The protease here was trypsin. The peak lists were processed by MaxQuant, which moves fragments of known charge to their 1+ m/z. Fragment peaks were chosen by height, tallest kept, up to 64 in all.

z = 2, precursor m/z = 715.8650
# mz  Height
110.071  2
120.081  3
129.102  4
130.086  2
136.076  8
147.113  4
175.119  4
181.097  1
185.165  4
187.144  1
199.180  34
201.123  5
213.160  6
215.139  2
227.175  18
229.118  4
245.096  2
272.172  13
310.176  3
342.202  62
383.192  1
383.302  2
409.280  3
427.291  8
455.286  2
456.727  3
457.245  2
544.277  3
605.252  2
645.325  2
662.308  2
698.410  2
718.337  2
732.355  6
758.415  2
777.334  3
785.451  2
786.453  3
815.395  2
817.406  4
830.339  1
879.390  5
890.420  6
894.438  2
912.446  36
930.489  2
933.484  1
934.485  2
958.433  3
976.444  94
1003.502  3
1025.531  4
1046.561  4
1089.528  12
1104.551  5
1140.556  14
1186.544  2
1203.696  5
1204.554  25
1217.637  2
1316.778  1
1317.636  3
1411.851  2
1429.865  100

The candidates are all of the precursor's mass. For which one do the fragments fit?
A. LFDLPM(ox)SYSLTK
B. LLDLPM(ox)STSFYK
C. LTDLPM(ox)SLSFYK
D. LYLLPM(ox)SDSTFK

LLDLPM(ox)STSFYK, option B. Ion types: b and y; matched: 2 for A, 14 for B, 6 for C and 2 for D.

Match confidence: 99%
Marked peaks:
120.081 → imm F
129.102 → y1-18
130.086 → y1-17
136.076 → imm Y
147.113 → y1
199.180 → a2
201.123 → int(LD-28)
227.175 → b2
229.118 → int(LD)
245.096 → int(PM(ox))
310.176 → y2
342.202 → b3
427.291 → a4
455.286 → b4
457.245 → y3
544.277 → y4
645.325 → y5
732.355 → y6
815.395 → y7-64
879.390 → y7
912.446 → y8-64
958.433 → y8-18
976.444 → y8
1025.531 → y9-64
1089.528 → y9
1140.556 → y10-64
1186.544 → y10-18
1204.554 → y10
1317.636 → y11